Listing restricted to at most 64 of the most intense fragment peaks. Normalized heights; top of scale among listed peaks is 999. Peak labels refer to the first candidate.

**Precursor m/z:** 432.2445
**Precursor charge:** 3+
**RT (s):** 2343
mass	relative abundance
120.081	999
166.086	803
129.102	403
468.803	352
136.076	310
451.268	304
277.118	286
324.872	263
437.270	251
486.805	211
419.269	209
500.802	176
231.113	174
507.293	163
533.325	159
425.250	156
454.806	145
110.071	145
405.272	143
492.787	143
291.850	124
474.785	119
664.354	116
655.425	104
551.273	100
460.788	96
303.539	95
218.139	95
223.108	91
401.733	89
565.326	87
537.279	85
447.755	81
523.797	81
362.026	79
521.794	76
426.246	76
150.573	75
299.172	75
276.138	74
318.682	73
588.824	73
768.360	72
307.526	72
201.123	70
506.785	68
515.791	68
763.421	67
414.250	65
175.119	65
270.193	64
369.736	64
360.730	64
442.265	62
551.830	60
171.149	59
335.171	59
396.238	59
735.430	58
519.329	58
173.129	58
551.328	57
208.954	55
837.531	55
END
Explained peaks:
mz,ion
120.081,Imm-F
166.086,y1
270.193,b2
277.118,y2-H2O
401.733,b6++
442.265,b7-H2O++
451.268,b7++
500.802,b8++
565.326,b9++
655.425,b5
837.531,b7-CH4SO
Top hit: RLKEKM(ox)VVEF 0.99
PTMs: oxidation on M6 | Error: +0.1 ppm | Explained intensity: 33% | Bonds covered: 6 of 9 | Residues whose order the peaks leave open: R1-L2, K3-K5

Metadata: Sample organism: Homo sapiens. The sample: extract: HLA-I bound peptides (immunoprecipitation). The peptides were analyzed without enzymatic digestion. Fragmentation was carried out by HCD, with Orbitrap Fusion Lumos as the instrument.